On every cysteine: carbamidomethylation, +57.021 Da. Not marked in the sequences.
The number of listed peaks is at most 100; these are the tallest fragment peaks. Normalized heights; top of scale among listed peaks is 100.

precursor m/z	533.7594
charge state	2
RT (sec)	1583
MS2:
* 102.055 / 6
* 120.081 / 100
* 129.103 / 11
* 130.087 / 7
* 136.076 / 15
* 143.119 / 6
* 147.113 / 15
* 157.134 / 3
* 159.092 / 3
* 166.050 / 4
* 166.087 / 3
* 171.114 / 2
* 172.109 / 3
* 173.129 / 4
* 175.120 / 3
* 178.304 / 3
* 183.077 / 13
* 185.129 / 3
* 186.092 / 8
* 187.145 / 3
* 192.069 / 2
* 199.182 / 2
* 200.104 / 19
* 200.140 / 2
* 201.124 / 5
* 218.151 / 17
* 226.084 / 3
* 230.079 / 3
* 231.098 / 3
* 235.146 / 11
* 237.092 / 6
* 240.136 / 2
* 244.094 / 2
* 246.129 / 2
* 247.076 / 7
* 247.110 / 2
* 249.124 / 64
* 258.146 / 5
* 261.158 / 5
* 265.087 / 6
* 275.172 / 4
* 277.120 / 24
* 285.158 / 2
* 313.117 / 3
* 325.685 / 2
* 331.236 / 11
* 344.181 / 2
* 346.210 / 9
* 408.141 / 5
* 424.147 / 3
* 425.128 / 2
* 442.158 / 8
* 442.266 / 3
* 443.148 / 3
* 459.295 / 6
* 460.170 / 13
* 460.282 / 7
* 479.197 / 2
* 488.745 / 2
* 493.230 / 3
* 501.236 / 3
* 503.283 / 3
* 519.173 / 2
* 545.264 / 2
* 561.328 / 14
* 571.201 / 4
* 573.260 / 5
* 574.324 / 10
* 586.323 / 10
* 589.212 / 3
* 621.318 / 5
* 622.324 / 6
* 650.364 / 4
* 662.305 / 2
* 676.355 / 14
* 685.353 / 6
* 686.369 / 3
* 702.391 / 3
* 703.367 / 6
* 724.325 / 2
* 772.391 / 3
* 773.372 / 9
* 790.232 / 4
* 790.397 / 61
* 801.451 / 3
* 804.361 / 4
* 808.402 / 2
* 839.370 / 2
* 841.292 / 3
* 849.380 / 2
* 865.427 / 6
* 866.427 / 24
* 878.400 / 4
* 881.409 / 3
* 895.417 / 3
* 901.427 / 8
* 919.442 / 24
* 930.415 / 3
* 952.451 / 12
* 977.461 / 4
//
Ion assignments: y_1 = 147.113 | y_2 = 218.151 | y_3 = 331.236 | y_4 = 460.282 | y_5 = 561.328 | y_6 = 676.355 | y_7 = 790.397 | y_8 = 919.442 | b_2 = 277.120 | y_1-H2O = 129.103 | y_1-NH3 = 130.087 | y_2-H2O = 200.140 | y_2-NH3 = 201.124 | y_4-H2O = 442.266 | y_7-H2O = 772.391 | y_7-NH3 = 773.372 | y_8-H2O = 901.427 | a_2 = 249.124 | IA-CO internal = 157.134 | IA internal = 185.129 | EN-H2O internal = 226.084 | ND internal = 230.079 | TE internal = 231.098 | EN internal = 244.094 | TEI internal = 344.181 | ENDT internal = 460.170 | Imm-E = 102.055 | Imm-F = 120.081
Candidate: FENDTEIAK (very strong)
Theoretical neutral mass: 1065.4979 Da; Precursor mass error: +6.0 ppm

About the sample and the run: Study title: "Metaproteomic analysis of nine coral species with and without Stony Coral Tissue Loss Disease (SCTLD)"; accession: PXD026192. Experimental condition: organism: Colpophyllia natans; material: coral nubbin (tissue with skeleton). The digest was prepared with trypsin. Acquired on Orbitrap Fusion Lumos.